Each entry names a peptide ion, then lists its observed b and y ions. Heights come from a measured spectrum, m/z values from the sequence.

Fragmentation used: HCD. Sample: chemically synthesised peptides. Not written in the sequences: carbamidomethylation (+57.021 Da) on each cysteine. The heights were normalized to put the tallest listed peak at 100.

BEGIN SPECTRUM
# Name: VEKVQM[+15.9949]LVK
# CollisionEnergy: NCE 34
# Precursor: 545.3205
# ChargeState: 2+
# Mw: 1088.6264
m/z:147.113; height:96; ann:y1
m/z:229.118; height:48; ann:b2
m/z:246.181; height:22; ann:y2
m/z:357.213; height:7; ann:b3
m/z:359.265; height:10; ann:y3
m/z:366.191; height:18; ann:b6 2+
m/z:431.265; height:91; ann:y7 2+
m/z:456.282; height:19; ann:b4
m/z:495.786; height:33; ann:y8 2+
m/z:506.301; height:28; ann:y4
m/z:634.359; height:52; ann:y5
m/z:731.376; height:14; ann:b6
m/z:733.428; height:100; ann:y6
m/z:844.460; height:21; ann:b7
m/z:861.523; height:72; ann:y7
m/z:990.565; height:18; ann:y8
END SPECTRUM

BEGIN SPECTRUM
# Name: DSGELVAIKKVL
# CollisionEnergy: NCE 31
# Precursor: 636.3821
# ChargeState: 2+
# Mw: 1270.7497
m/z:132.102; height:6; ann:y1
m/z:203.066; height:21; ann:b2
m/z:231.170; height:30; ann:y2
m/z:260.088; height:15; ann:b3
m/z:336.244; height:3; ann:y6 2+
m/z:359.265; height:36; ann:y3
m/z:389.130; height:100; ann:b4
m/z:442.321; height:16; ann:y8 2+
m/z:487.360; height:47; ann:y4
m/z:502.214; height:62; ann:b5
m/z:506.842; height:8; ann:y9 2+
m/z:521.301; height:5; ann:b10 2+
m/z:535.353; height:36; ann:y10 2+
m/z:570.835; height:51; ann:b11 2+
m/z:578.869; height:31; ann:y11 2+
m/z:600.444; height:27; ann:y5
m/z:601.283; height:26; ann:b6
m/z:671.481; height:74; ann:y6
m/z:672.320; height:28; ann:b7
m/z:770.550; height:57; ann:y7
m/z:785.404; height:16; ann:b8
m/z:883.634; height:34; ann:y8
m/z:1041.594; height:21; ann:b10
m/z:1069.698; height:7; ann:y10
END SPECTRUM

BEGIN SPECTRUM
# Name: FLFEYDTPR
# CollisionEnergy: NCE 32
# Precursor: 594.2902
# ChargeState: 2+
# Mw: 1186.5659
m/z:175.119; height:2; ann:y1
m/z:261.160; height:27; ann:b2
m/z:272.172; height:6; ann:y2
m/z:373.219; height:18; ann:y3
m/z:408.228; height:3; ann:b3
m/z:464.214; height:2; ann:y7 2+
m/z:488.246; height:14; ann:y4
m/z:651.310; height:41; ann:y5
m/z:780.352; height:42; ann:y6
m/z:927.421; height:100; ann:y7
m/z:1040.505; height:9; ann:y8
END SPECTRUM

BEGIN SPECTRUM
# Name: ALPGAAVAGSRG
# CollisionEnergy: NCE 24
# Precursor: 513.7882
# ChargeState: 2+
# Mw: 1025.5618
m/z:185.128; height:3; ann:b2
m/z:376.194; height:3; ann:y4
m/z:421.728; height:100; ann:y10 2+
m/z:447.231; height:4; ann:y5
m/z:546.299; height:2; ann:y6
m/z:617.337; height:2; ann:y7
m/z:745.395; height:1; ann:y9
m/z:842.448; height:5; ann:y10
END SPECTRUM

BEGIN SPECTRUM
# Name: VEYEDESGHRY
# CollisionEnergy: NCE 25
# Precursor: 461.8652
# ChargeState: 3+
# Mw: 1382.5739
m/z:229.118; height:23; ann:b2
m/z:310.151; height:3; ann:y5 2+
m/z:338.182; height:4; ann:y2
m/z:374.672; height:3; ann:y6 2+
m/z:432.186; height:10; ann:y7 2+
m/z:475.241; height:4; ann:y3
m/z:496.707; height:16; ann:y8 2+
m/z:532.263; height:10; ann:y4
m/z:578.239; height:100; ann:y9 2+
m/z:619.295; height:15; ann:y5
m/z:636.251; height:1; ann:b5
m/z:642.760; height:41; ann:y10 2+
m/z:748.337; height:8; ann:y6
m/z:863.364; height:26; ann:y7
m/z:992.407; height:10; ann:y8
END SPECTRUM